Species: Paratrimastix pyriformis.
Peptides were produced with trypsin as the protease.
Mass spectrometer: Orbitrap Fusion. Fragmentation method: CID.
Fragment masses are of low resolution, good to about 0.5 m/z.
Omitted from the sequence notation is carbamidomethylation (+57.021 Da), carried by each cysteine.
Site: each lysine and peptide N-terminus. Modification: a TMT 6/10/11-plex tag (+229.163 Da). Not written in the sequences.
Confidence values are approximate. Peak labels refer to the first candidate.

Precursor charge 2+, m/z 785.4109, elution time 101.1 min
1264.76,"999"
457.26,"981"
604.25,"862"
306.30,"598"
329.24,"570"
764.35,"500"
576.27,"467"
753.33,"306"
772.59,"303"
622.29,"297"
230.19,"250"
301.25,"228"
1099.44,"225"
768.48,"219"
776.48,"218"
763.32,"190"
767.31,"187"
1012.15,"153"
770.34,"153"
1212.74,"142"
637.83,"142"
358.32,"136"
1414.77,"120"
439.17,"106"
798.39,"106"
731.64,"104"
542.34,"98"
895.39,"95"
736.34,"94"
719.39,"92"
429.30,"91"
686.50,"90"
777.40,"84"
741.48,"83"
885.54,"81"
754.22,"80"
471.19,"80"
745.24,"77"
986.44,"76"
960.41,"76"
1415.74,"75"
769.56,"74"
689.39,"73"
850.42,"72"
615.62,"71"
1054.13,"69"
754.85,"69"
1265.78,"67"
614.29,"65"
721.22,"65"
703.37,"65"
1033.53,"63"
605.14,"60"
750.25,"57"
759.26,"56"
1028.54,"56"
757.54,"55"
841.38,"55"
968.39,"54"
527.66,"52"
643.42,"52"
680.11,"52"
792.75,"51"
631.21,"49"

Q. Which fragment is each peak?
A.
306.30: y2 +MR
798.39: y6
1028.54: y8 +TE
1099.44: y9 +A
1212.74: y10 +L
358.32: b1 +Q
471.19: b2 +L
542.34: b3 +A
643.42: b4 +T
772.59: b5 +E
885.54: b6 +L
1264.76: b9 +TYD
615.62: a4
776.48: precursor-H2O²⁺
1265.78: b9 13C

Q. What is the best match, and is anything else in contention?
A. QLATELTYDMR (confidence 99%)

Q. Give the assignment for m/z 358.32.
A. Peak m/z 358.32 -> b1: the first residue (Q), charge 1+.

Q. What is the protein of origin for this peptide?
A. Non-SMC condensin II complex subunit D3 L homeolog (PAPYR_733, A0ABQ8V0W3), residues 1768 to 1778.

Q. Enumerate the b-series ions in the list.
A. b1, b2, b3, b4, b5, b6 and b9.